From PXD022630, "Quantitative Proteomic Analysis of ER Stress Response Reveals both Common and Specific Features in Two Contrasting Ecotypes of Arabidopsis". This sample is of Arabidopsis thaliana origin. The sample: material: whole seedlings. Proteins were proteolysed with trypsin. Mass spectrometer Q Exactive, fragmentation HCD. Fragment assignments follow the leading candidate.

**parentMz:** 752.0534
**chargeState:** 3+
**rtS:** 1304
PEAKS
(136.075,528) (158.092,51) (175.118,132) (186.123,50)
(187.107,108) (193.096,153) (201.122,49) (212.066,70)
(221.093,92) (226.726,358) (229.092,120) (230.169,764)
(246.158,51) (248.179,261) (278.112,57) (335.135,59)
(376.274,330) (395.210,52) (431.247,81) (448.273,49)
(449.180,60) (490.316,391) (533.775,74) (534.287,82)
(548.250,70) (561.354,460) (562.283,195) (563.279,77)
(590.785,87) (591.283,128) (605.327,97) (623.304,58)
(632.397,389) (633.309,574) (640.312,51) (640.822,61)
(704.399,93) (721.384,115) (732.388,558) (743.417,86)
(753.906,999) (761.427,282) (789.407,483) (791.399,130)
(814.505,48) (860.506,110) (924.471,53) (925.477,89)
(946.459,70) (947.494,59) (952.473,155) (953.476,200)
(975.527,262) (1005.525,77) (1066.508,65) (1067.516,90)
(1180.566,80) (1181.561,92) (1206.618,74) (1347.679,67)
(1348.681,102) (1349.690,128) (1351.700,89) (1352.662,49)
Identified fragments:
mz,ion
376.274,y1+
490.316,y2+
561.354,y3+
632.397,y4+
761.427,y5+
860.506,y6+
975.527,y7+
431.247,b2+
562.283,b3+
732.388,b5+
789.407,b6+
952.473,b7+
1066.508,b8+
1180.566,b9+
743.417,y5-H2O+
534.287,a3+
704.399,a5+
924.471,a7+
193.096,internal-GY-CO
221.093,internal-GY
229.092,internal-NN
278.112,internal-YN
335.135,internal-GYN
449.180,internal-GYNN
136.075,imm(Y)
230.169,intact tag
563.279,b3+ iso1
1181.561,b9+ iso1
Proposed sequence: (+229.16)-SNMAVGYNNVDVEAANK(+229.16) (0.99)
Elemental formula: C90[13C]8H158N24[15N]2O32S | Calculated mass: 2253.1465 Da | Error: -3.6 ppm | Bond coverage: 14 of 16 | Peptide ends: one end was not made by the enzyme | Order not shown by the fragments: S1-N2, A4-V5